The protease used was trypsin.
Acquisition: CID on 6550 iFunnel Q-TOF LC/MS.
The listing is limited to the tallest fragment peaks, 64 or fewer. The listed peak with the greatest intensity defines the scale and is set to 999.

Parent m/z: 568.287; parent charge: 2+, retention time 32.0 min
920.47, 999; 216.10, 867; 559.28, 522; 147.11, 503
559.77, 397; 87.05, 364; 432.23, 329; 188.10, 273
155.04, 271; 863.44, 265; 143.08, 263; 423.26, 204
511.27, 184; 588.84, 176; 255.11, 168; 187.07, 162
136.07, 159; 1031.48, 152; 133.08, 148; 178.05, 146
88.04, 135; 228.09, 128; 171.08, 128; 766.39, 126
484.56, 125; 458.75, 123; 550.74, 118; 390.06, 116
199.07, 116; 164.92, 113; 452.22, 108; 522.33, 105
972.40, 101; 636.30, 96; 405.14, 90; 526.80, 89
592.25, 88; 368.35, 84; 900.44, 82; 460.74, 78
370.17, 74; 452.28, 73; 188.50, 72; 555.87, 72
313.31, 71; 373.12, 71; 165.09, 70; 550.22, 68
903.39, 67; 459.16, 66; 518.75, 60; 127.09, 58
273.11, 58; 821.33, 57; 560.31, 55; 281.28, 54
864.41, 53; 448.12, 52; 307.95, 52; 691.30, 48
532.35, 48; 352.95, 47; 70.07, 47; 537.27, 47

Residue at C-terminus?
K = lysine.

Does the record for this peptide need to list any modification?
Modifications to report: none.

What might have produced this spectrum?
NTGPEDVYIK (0.99)

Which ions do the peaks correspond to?
y1 147.11 | y3 423.26 | y4 522.33 | y6 766.39 | y7 863.44 | y7++ 432.23 | y8 920.47 | y8++ 460.74 | y9++ 511.27 | b2 216.10 | b4 370.17 | y8-NH3++ 452.22 | b2-NH3 199.07 | b3-H2O 255.11 | a1 87.05 | a2 188.10 | prec-H2O++ 559.28 | prec-NH3++ 559.77 | immonium P 70.07 | immonium D 88.04 | immonium Y 136.07

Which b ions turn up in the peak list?
b2 and b4.

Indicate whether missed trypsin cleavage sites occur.
Count: 0.

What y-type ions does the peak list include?
y1, y3, y4, y6, y7, y8 and y9.